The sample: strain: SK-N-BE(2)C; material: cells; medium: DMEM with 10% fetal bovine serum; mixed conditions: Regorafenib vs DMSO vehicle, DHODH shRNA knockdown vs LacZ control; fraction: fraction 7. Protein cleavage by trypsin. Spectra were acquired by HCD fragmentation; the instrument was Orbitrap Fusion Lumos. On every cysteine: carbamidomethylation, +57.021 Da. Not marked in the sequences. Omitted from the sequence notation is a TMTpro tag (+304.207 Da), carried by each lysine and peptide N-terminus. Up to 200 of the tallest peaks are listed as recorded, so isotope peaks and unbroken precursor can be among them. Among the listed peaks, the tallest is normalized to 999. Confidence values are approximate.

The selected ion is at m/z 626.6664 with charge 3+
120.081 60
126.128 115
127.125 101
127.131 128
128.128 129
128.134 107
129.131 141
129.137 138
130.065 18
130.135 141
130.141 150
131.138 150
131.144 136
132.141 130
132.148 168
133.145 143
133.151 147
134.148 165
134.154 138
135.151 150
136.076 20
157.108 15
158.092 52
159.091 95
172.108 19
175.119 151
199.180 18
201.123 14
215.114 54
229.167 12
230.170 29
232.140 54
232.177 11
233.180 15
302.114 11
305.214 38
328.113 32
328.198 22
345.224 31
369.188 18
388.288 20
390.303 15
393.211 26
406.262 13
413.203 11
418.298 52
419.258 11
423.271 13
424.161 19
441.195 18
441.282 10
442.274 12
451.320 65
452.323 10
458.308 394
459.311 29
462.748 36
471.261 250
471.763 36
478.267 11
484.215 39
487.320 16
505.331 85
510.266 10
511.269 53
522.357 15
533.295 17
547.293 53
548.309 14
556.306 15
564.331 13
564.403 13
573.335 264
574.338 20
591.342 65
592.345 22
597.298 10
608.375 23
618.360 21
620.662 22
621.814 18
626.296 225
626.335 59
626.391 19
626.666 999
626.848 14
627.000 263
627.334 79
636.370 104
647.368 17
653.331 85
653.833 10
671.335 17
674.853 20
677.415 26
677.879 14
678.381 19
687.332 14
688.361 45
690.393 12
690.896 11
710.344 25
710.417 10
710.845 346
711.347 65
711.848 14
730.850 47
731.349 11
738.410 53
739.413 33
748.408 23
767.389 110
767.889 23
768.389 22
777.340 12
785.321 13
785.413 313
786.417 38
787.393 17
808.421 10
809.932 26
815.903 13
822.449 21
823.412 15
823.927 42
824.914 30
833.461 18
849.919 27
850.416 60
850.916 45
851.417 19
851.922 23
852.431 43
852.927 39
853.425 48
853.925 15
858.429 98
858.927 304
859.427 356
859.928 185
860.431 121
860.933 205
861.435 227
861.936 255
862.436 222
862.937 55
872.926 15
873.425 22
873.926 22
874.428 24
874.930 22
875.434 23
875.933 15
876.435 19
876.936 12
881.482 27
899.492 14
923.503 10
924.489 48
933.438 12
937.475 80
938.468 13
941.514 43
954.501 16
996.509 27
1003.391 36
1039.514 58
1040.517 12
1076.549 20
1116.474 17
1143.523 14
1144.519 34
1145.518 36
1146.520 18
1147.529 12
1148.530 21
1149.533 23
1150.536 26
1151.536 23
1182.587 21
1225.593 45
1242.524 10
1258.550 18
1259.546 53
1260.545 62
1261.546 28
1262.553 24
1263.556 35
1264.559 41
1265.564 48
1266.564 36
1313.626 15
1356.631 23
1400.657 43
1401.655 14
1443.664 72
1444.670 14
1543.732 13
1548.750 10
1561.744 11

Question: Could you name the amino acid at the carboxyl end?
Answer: It is arginine (R).

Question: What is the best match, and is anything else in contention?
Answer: LSMWDRPDDLIGR
P(correct): 99%
Not ruled out: none

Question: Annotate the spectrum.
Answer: 126.128 [reporter] | 127.125 [reporter] | 127.131 [reporter] | 128.128 [reporter] | 128.134 [reporter] | 129.131 [reporter] | 129.137 [reporter] | 130.135 [reporter] | 130.141 [reporter] | 131.138 [reporter] | 131.144 [reporter] | 132.141 [reporter] | 132.148 [reporter] | 133.145 [reporter] | 133.151 [reporter] | 134.148 [reporter] | 134.154 [reporter] | 135.151 [reporter] | 157.108 [y1-18] | 158.092 [y1-17] | 159.091 [imm. W] | 175.119 [y1] | 215.114 [y2-17] | 232.140 [y2] | 302.114 [int. WD] | 305.214 [whole tag] | 328.113 [int. PDD] | 328.198 [y3-17] | 345.224 [y3] | 369.188 [int. DRP] | 390.303 [a1] | 393.211 [y7^2] | 418.298 [b1] | 441.195 [int. PDDL] | 441.282 [y4-17] | 458.308 [y4] | 459.311 [y4 isotope] | 462.748 [y8-17^2] | 471.261 [y8^2] | 471.763 [y8^2 isotope] | 484.215 [int. DRPD] | 487.320 [b2-18] | 505.331 [b2] | 547.293 [b6^2] | 556.306 [y5-17] | 573.335 [y5] | 574.338 [y5 isotope] | 608.375 [a3] | 618.360 [b3-18] | 620.662 [p-18^3] | 621.814 [y10^2] | 626.666 [p^3] | 627.000 [p^3 isotope] | 627.334 [p^3 2nd isotope] | 636.370 [b3] | 653.331 [b8^2] | 653.833 [b8^2 isotope] | 671.335 [y6-17] | 687.332 [y11^2] | 688.361 [y6] | 710.845 [b9^2] | 711.347 [b9^2 isotope] | 711.848 [b9^2 2nd isotope] | 730.850 [y12^2] | 731.349 [y12^2 isotope] | 767.389 [b10^2] | 767.889 [b10^2 isotope] | 768.389 [b10^2 2nd isotope] | 785.413 [y7] | 786.417 [y7 isotope] | 822.449 [b4] | 823.927 [b11^2] | 923.503 [y8-18] | 924.489 [y8-17] | 937.475 [b5] | 941.514 [y8] | 1039.514 [y9-17] | 1040.517 [y9-17 isotope] | 1076.549 [b6-17] | 1225.593 [y10-17] | 1356.631 [y11-17] | 1443.664 [y12-17] | 1444.670 [y12-17 isotope]